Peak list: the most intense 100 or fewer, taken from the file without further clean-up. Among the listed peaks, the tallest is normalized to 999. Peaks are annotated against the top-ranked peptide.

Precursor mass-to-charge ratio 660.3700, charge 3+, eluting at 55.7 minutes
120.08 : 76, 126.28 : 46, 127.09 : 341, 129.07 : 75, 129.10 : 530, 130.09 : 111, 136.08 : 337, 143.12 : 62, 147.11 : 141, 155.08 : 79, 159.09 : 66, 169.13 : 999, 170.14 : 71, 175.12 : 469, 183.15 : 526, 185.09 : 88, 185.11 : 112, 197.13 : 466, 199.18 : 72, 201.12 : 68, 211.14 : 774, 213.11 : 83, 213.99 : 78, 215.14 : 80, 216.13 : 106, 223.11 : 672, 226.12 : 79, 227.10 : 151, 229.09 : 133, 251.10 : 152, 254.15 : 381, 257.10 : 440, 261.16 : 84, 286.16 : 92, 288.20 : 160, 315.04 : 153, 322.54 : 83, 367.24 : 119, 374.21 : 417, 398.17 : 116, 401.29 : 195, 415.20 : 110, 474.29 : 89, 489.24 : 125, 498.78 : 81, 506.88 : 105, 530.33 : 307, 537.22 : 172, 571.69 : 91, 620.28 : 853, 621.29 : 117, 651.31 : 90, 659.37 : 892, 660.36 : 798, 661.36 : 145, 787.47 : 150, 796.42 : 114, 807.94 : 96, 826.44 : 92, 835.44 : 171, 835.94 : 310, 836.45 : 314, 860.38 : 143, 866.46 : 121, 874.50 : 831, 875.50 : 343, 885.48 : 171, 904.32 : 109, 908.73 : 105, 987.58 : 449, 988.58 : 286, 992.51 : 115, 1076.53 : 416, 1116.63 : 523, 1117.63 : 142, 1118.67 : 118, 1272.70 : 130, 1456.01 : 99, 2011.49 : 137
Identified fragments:
mz,ion
175.12,y1 +R
288.20,y2 +I
401.29,y3 +L
530.33,y4 +E
787.47,y6 +KE
874.50,y7 +S
987.58,y8 +L
1116.63,y9 +E
1272.70,y11 +GV
835.44,y15 2+
211.14,b2 +LP
367.24,b4 +VG
992.51,b10
826.44,y15-H2O 2+
183.15,a2
254.15,internal PVG
398.17,internal GPEN
835.94,y15 2+ M+1
836.45,y15 2+ M+2
875.50,y7 M+1
988.58,y8 M+1
1117.63,y9 M+1
Possible identities:
#1 LPVGPENGVELSKEELIR	90%
PTMs: none | Theoretical neutral mass: 1978.0735 Da | Mass error: +7.4 ppm | Intensity explained: 37% | Bonds covered: 12 of 17 | From protein: Signal recognition particle receptor subunit alpha (SRPRA, P08240) | Species: Homo sapiens | Observed mass: 1978.088 Da

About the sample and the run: The sample was taken from Homo sapiens. Method used for fragmentation: HCD.